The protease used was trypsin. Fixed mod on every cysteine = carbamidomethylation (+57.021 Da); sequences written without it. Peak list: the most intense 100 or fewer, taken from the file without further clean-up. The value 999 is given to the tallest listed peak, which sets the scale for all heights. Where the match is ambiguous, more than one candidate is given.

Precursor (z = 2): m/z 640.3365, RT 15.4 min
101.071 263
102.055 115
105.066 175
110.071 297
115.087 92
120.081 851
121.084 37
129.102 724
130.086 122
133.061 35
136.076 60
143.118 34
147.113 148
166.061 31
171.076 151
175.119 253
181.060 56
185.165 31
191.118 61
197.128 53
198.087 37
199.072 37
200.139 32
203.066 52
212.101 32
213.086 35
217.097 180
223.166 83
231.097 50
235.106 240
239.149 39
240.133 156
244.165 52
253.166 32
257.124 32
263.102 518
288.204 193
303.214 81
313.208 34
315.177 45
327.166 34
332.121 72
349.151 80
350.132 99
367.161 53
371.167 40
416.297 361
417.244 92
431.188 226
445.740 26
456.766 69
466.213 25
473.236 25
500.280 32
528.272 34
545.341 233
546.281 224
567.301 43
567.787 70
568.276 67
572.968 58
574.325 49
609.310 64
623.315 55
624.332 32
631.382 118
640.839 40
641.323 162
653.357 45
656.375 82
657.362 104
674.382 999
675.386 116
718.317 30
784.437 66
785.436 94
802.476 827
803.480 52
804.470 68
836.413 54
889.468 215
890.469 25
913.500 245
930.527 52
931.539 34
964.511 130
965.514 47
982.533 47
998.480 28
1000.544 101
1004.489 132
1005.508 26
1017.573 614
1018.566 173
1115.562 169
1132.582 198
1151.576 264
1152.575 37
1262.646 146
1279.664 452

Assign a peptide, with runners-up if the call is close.
1) FDSQKEELRK (prob. 0.99)

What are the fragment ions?
imm(Q) 101.071
imm(E) 102.055
imm(F) 120.081
imm(F) 13C 121.084
y1-H2O 129.102
y1-NH3 130.086
y1 147.113
DS internal 203.066
a2 235.106
b2 263.102
y2 303.214
b3-H2O 332.121
b3 350.132
y3 416.297
y7-H2O(2+) 456.766
SQKE internal 473.236
y8-H2O(2+) 500.280
y4 545.341
y5-H2O 656.375
y5-NH3 657.362
y5 674.382
y5 13C 675.386
y6 802.476
y6 13C 803.480
y7-NH3 913.500
y7 930.527
y8-NH3 1000.544
y8 1017.573
y9 1132.582
prec 1279.664